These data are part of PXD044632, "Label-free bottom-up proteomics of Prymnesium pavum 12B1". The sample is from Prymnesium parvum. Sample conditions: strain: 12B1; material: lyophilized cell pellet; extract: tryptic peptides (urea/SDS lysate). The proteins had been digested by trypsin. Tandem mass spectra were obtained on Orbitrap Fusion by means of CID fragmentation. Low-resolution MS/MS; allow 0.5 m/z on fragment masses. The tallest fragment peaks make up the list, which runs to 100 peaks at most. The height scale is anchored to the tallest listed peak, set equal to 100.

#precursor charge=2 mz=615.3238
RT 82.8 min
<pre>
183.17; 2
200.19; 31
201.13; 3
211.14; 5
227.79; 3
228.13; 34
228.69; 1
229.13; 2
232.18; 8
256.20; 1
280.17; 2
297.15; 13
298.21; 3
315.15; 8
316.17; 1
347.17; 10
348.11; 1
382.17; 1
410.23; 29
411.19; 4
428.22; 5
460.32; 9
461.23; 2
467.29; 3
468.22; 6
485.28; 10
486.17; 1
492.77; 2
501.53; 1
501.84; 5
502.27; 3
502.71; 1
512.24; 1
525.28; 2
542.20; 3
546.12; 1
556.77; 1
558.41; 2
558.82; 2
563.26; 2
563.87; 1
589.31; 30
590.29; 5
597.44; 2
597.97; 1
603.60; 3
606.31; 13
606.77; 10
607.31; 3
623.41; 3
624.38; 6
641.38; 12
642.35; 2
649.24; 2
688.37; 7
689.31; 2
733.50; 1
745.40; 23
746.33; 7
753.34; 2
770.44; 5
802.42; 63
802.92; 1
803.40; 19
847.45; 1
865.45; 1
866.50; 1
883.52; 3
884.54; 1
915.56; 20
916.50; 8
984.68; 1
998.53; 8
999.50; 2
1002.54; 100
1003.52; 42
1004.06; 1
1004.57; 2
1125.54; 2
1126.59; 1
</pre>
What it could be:
#1 NISLGGVELDGR, near certain, 99%
Calculated monoisotopic mass: 1228.6412 Da
Explained intensity: 85%
Cleavages seen: 10 of 11
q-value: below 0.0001
Order taken from the database: G11-R12
Labelled peaks: 232.18 is y2 +GR | 347.17 is y3 +D | 460.32 is y4 +L | 589.31 is y5 +E | 688.37 is y6 +V | 745.40 is y7 +G | 802.42 is y8 +G | 915.56 is y9 +L | 1002.54 is y10 +S | 501.84 is y10^2 | 558.41 is y11^2 +I | 228.13 is b2 +NI | 315.15 is b3 +S | 428.22 is b4 +L | 485.28 is b5 +G | 542.20 is b6 +G | 641.38 is b7 +V | 770.44 is b8 +E | 883.52 is b9 +L | 998.53 is b10 +D | 211.14 is b2-NH3 | 297.15 is b3-H2O | 410.23 is b4-H2O | 467.29 is b5-H2O | 468.22 is b5-NH3 | 623.41 is b7-H2O | 624.38 is b7-NH3 | 200.19 is a2 | 606.31 is precursor-H2O^2 | 461.23 is y4 iso1 | 486.17 is b5 iso1 | 590.29 is y5 iso1 | 642.35 is b7 iso1 | 689.31 is y6 iso1 | 746.33 is y7 iso1 | 884.54 is b9 iso1 | 916.50 is y9 iso1 | 999.50 is b10 iso1 | 1003.52 is y10 iso1